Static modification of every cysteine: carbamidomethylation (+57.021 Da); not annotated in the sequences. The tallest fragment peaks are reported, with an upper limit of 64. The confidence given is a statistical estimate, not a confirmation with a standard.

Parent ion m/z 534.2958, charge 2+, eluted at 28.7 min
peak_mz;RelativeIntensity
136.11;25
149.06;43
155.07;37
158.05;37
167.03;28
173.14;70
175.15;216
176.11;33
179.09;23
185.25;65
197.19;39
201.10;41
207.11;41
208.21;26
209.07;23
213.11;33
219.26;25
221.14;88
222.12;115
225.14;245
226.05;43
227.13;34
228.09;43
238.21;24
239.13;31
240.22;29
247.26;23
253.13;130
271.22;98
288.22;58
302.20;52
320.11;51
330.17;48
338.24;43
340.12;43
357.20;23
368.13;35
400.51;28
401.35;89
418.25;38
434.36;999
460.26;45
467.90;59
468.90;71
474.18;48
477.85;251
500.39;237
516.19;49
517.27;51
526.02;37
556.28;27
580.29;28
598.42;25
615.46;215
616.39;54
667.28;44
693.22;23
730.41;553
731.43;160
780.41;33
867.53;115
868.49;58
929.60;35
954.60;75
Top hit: LSHDDVIIR
How sure: very strong
Chemical formula: C46H78N14O15 | Monoisotopic mass: 1066.5771 Da | Mass error: -0.1 ppm | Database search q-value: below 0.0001 | Species: Mycolicibacterium smegmatis | Order not shown by the fragments: none
Fragment annotation:
- 173.14: a2
- 175.15: y1
- 201.10: b2
- 271.22: y2-NH3
- 288.22: y2
- 338.24: b3
- 401.35: y3
- 434.36: y7++
- 477.85: y8++
- 500.39: y4
- 598.42: y5-NH3
- 615.46: y5
- 616.39: y5 M+1
- 667.28: b6
- 730.41: y6
- 731.43: y6 M+1
- 780.41: b7
- 867.53: y7
- 868.49: y7 M+1
- 954.60: y8

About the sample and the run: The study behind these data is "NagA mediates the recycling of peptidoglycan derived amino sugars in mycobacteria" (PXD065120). The biological material was derived from Mycolicibacterium smegmatis. Conditions of this sample: material: whole cells; medium: Middlebrook 7H9; time: mid-exponential phase (OD600 0.8); genotype: wild type. The digest was prepared with trypsin. Source instrument: Orbitrap Fusion. The fragment scans are low resolution (about ±0.5 m/z).